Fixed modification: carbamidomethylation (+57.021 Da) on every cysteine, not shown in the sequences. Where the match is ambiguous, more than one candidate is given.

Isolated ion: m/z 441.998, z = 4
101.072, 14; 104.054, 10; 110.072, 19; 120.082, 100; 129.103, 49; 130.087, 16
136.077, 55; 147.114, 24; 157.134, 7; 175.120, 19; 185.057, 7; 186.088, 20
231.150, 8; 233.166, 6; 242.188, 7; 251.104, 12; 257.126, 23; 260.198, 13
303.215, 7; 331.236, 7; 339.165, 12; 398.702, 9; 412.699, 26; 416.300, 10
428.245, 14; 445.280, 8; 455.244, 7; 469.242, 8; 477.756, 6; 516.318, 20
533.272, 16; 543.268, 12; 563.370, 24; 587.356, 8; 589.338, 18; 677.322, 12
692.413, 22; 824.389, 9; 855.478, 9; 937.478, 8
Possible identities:
1. IAHSMHFIQLAANALK (prob. 99%)
Cleavages seen: 10 of 15 | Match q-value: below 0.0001 | Protein: Mitochondrial 15S rRNA processing factor CCM1 (PPR4, A0A1D8PN34) | Precursor neutral mass: 1763.963 Da
Ion assignments:
101.072  imm. Q
104.054  imm. M
110.072  imm. H
120.082  imm. F
129.103  y1-H2O
130.087  y1-NH3
147.114  y1
157.134  a2
186.088  int AN
242.188  y2-H2O
257.126  int AAN
260.198  y2
331.236  y3
339.165  b6++
412.699  b7++
445.280  y4
469.242  b8++
516.318  y5
533.272  b9++
587.356  y6
677.322  b6
824.389  b7
937.478  b8

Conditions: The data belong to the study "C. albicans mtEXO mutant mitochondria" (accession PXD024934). Sample source (organism): Candida albicans. Sample conditions: material: isolated mitochondria; extract: FASP trypsin digest. Digestion of the proteins employed trypsin. Run on LTQ Orbitrap Elite, fragmented with HCD.